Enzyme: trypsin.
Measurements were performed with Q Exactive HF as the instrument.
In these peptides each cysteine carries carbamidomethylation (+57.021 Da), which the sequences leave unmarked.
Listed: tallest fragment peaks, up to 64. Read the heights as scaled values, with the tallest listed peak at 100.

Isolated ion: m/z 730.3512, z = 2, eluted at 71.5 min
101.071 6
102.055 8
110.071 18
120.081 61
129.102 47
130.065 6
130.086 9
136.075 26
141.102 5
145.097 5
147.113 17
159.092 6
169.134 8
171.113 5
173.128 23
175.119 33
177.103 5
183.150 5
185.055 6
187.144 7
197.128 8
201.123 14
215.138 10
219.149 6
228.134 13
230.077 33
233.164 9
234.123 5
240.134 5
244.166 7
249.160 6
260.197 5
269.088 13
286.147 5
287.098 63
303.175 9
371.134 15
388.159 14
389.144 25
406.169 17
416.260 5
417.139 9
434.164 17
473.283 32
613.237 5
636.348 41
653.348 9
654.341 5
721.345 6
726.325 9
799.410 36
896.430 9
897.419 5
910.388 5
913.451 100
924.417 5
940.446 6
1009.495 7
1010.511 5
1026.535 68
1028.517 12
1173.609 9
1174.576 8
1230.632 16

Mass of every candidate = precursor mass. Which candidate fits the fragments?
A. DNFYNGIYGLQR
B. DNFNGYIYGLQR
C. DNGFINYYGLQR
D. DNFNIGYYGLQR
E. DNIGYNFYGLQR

C, peptide DNGFINYYGLQR.

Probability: 99%
Ion assignments: 175.12 [y1 +R]; 303.18 [y2 +Q]; 416.26 [y3 +L]; 473.28 [y4 +G]; 636.35 [y5 +Y]; 799.41 [y6 +Y]; 913.45 [y7 +N]; 1026.54 [y8 +I]; 1173.61 [y9 +F]; 1230.63 [y10 +G]; 230.08 [b2 +DN]; 287.10 [b3 +G]; 434.16 [b4 +F]; 286.15 [y2-NH3]; 896.43 [y7-NH3]; 269.09 [b3-H2O]; 417.14 [b4-NH3]; 406.17 [a4]; 721.35 [parent-H2O²⁺]; 171.11 [internal-GL]; 228.13 [internal-IN]; 101.07 [imm(Q)]; 120.08 [imm(F)]; 136.08 [imm(Y)]